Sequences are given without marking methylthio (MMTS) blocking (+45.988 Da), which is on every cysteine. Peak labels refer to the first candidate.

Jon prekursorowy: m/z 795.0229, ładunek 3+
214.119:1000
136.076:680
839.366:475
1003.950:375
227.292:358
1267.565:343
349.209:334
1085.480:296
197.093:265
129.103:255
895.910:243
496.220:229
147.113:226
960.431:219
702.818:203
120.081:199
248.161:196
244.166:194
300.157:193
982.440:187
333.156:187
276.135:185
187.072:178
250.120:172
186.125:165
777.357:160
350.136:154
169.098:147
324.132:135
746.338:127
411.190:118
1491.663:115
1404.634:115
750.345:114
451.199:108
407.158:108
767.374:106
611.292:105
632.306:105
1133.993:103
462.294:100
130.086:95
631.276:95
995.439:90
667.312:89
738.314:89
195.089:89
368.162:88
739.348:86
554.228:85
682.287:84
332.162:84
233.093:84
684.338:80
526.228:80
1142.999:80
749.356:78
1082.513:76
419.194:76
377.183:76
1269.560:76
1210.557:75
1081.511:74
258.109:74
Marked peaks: 147.11: y1 +K; 248.16: y2 +T; 349.21: y3 +T; 462.29: y4 +I; 611.29: y5 +C; 739.35: y6 +Q; 982.44: y8 +NE; 1081.51: y9 +V; 1210.56: y10 +E; 1267.57: y11 +G; 1404.63: y12 +H; 702.82: y12^2+; 1491.66: y13 +S; 746.34: y13^2+; 839.37: y15^2+ +GE; 895.91: y16^2+ +I; 960.43: y17^2+ +E; 1003.95: y18^2+ +S; 1085.48: y19^2+ +Y; 214.12: b2 +VN; 377.18: b3 +Y; 129.10: y1-H2O; 130.09: y1-NH3; 995.44: y18-NH3^2+; 1133.99: y20-NH3^2+; 197.09: b2-NH3; 186.13: a2; 187.07: int. GE; 195.09: int. HG; 258.11: int. EQ; 300.16: int. EIG; 324.13: int. HGE; 136.08: imm. Y; 1082.51: y9 13C
Proposed peptides:
* VNYSEIGESHGEVNEQCITTK: very strong
Mods: only the fixed ones | Elemental formula: C98H155N27O38S2 | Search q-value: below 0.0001 | Observed mass: 2382.047 Da

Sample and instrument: The biological material was derived from Arabidopsis thaliana. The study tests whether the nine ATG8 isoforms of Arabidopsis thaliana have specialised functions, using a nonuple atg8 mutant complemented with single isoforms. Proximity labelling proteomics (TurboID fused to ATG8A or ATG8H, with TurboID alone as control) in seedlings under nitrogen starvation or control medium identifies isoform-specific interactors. Sample details: strain: Col-0; material: seedlings, 7-day-old; extract: streptavidin pull-down of biotinylated proteins, on-bead trypsin digest. The proteins were cleaved with trypsin. Fragmentation was carried out by HCD, with Orbitrap Exploris 480 as the instrument.